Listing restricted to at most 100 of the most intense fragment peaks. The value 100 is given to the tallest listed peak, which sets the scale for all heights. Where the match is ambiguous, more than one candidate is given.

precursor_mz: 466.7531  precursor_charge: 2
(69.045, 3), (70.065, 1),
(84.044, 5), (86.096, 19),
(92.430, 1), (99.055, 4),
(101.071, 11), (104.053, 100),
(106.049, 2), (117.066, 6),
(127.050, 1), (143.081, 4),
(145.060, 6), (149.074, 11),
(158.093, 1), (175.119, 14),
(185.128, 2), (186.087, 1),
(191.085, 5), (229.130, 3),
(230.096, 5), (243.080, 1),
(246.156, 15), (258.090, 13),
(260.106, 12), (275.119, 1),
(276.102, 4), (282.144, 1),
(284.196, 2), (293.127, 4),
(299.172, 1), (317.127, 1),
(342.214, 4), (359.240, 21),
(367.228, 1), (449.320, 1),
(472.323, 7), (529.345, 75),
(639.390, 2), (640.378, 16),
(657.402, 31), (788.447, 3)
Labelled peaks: Imm-Q-NH3 84.044; Imm-L/I 86.096; Imm-Q 101.071; Imm-M 104.053; a2 117.066; b2-H2O 127.050; b2 145.060; y1-NH3 158.093; y1 175.119; int(LA) 185.128; int(QG) 186.087; y2-NH3 229.130; y2 246.156; b3-H2O 258.090; int(MQ) 260.106; b3 276.102; int(GLL) 284.196; int(QGL) 299.172; int(MQG) 317.127; y3-NH3 342.214; y3 359.240; y4 472.323; y5 529.345; y6-NH3 640.378; y6 657.402; y7 788.447
Top hit: GSMQGLLAR (0.99)
Modifications: none | Formula: C38H69N13O12S | Theoretical neutral mass: 931.4909 Da | Error: +0.8 ppm | Backbone bonds with an ion: 7 of 8 | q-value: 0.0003 | Species: Helicobacter pylori | Observed mass: 931.492 Da | Order taken from the database: G1-S2

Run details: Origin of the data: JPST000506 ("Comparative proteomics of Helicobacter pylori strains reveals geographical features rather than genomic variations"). Conditions of this sample: organism: Helicobacter pylori. Cleaved with trypsin.